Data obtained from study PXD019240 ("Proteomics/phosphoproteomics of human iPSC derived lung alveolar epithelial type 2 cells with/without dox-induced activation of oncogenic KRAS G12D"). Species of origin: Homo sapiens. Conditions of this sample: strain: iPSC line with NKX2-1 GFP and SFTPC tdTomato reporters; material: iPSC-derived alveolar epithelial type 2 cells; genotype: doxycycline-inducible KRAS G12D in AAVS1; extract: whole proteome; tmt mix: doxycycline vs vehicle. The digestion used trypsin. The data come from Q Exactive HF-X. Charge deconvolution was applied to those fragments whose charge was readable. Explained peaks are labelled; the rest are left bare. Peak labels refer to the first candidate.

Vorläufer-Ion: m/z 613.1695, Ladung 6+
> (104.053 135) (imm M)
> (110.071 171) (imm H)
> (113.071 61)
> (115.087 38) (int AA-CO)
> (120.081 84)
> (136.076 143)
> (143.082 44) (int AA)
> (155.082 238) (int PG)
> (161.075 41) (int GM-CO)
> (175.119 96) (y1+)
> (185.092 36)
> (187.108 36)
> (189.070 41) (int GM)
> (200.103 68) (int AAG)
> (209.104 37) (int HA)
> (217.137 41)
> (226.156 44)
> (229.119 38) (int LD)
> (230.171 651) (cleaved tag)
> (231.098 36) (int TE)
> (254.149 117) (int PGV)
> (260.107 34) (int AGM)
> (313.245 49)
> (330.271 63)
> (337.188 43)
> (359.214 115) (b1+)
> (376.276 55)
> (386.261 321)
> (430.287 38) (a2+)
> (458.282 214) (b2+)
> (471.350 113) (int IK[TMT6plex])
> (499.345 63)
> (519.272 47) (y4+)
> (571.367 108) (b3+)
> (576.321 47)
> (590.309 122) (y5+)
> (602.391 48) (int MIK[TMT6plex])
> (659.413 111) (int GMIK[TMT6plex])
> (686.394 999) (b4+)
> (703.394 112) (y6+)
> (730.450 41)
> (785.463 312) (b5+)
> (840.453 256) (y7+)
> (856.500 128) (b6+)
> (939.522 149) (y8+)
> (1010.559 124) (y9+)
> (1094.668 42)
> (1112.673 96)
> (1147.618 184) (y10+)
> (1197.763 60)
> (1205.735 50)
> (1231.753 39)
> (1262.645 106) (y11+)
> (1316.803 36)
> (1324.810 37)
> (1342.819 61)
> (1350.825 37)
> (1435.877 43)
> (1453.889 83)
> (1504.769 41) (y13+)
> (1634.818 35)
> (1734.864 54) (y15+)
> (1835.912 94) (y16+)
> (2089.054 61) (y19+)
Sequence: [TMT6plex]-EVLDVAAGMIK[TMT6plex]PGVTTEEIDHAVHLAC[Carbamidomethyl]IAR - confident, 99%
Elemental formula: C155[13C]8H271N41[15N]2O48S2 | Error: -0.1 ppm | Intensity explained: 75% | Backbone bonds with an ion: 19 of 29 | From protein: Methionine aminopeptidase 1 (METAP1, P53582) | Position in protein: 148-177 | Observed mass: 3672.973 Da | Order not fixed by the main ion series: A7-K11, P12-V14, T16-E17, E18-I19, C27-A29